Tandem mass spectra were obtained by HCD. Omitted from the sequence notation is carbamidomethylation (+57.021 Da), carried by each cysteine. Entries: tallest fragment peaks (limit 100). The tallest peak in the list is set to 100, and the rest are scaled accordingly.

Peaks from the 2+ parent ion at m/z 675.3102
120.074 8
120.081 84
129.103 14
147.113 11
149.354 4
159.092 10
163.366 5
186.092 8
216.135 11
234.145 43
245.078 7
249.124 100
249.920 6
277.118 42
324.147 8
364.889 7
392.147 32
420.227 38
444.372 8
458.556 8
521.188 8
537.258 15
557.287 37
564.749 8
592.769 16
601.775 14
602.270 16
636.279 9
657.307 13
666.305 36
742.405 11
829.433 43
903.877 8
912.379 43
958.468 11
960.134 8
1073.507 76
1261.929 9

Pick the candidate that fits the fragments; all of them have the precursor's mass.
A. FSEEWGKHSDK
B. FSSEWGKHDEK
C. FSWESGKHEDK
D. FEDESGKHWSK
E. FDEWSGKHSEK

The answer is D. The b and y ions that match come to 2 for A, 2 for B, 2 for C, 13 for D and 4 for E.

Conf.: 99%
Peak labels: 120.081 -> Imm-F; 129.103 -> y1-H2O; 147.113 -> y1; 159.092 -> Imm-W; 216.135 -> y2-H2O; 234.145 -> y2; 245.078 -> ED internal; 249.124 -> a2; 277.118 -> b2; 324.147 -> HW internal; 392.147 -> b3; 420.227 -> y3; 521.188 -> b4; 537.258 -> y9^2; 557.287 -> y4; 592.769 -> y10-H2O^2; 601.775 -> y10^2; 666.305 -> prec-H2O^2; 742.405 -> y6; 829.433 -> y7; 912.379 -> b8-H2O; 958.468 -> y8; 1073.507 -> y9